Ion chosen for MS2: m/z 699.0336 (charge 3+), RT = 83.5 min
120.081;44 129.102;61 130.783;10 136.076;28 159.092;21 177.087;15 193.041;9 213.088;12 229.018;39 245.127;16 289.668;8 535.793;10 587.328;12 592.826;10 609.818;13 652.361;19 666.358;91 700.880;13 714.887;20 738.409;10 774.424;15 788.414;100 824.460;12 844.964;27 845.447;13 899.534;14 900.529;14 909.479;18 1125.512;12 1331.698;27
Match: KQAQDLARSYGIPFIETSA
How sure: probable, 90%
Calculated mass: 2094.0746 Da; Precursor error: +2.1 ppm; Matched intensity: 56%; Cleavages seen: 7 of 18; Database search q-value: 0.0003; Protein: GTPase KRas (KRAS, P01116); Residues: 128-146; Species: Homo sapiens; Neutral mass: 2094.079 Da; Order not fixed by the main ion series: K1-G11, S18-A19
Labelled peaks: 177.09 = y(2), 609.82 = b(11) 2+, 1331.70 = b(12), 666.36 = b(12) 2+, 714.89 = b(13) 2+, 788.41 = b(14) 2+, 844.96 = b(15) 2+, 909.48 = b(16) 2+, 120.08 = b(2)-H2O 2+, 245.13 = int. PF, 136.08 = Y immonium

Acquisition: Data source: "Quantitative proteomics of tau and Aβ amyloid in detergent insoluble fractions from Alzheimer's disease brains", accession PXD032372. The material is from Homo sapiens. Conditions of this sample: material: frontal cortex; clinical group: Alzheimer's disease. Enzyme used for proteolysis: Lys-N. Which instrument and fragmentation? Orbitrap Eclipse and HCD.